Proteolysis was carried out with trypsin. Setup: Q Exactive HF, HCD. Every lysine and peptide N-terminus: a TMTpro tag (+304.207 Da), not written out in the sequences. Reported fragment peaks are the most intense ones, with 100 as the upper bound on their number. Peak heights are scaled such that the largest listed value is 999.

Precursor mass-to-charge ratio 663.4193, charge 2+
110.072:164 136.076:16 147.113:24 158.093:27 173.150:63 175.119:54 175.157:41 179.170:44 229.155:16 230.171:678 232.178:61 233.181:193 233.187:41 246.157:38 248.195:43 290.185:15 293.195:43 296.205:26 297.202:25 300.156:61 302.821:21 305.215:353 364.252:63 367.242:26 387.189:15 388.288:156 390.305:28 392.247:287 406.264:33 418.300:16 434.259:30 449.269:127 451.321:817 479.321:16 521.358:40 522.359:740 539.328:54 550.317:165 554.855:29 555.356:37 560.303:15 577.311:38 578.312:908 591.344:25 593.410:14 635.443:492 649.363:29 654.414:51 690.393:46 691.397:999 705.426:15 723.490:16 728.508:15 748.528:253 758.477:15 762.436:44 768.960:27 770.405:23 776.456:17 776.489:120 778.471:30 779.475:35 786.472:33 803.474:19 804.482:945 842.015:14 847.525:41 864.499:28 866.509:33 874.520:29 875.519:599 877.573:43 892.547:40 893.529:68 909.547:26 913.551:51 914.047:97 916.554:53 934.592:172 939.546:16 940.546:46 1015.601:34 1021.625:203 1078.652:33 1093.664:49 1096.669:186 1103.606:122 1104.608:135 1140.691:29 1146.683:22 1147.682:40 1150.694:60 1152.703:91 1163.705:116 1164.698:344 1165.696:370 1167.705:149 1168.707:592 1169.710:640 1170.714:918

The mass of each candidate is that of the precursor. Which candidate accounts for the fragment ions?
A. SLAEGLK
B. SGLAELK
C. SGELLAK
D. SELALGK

C, sequence SGELLAK.

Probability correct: 99%
Peak identities: 300.16 int GEL, 305.22 intact tag, 364.25 a1, 392.25 b1, 449.27 b2, 451.32 y1, 522.36 y2, 550.32 a3, 560.30 b3-H2O, 578.31 b3, 635.44 y3, 654.41 precursor-H2O^2, 691.40 b4, 748.53 y4, 776.49 a5, 786.47 b5-H2O, 804.48 b5, 847.53 a6, 875.52 b6, 877.57 y5, 934.59 y6